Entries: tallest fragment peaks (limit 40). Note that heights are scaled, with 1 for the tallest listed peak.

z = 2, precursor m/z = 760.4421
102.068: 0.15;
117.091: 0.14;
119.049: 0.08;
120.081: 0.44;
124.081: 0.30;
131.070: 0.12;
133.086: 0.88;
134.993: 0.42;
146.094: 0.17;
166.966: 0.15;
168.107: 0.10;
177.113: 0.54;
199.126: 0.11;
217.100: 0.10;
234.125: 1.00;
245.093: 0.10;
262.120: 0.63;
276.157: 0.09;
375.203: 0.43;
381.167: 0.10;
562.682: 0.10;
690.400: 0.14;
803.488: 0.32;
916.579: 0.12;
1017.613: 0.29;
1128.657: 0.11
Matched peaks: 276.157 = y2+, 690.400 = y6+, 803.488 = y7+, 916.579 = y8+, 1017.613 = y9+, 262.120 = b2+, 375.203 = b3+, 1128.657 = y10-NH3+, 245.093 = b2-NH3+, 234.125 = a2+, 120.081 = Imm-F
Ranked matches:
- NFIQTILTSLIEK	high, 99%
Chemical formula: C70H118N16O21
Monoisotopic mass: 1518.8657 Da
Error: +2.6 ppm
Bond coverage: 7 of 12

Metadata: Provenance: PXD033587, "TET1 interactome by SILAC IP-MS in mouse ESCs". Taxonomy: Mus musculus. Sample conditions: material: embryonic stem cells; silac mix: Tet1 FLAG IP (light) vs empty vector IP (heavy). For digestion, trypsin was used. Fragment spectra were generated by HCD and measured on LTQ Orbitrap Velos.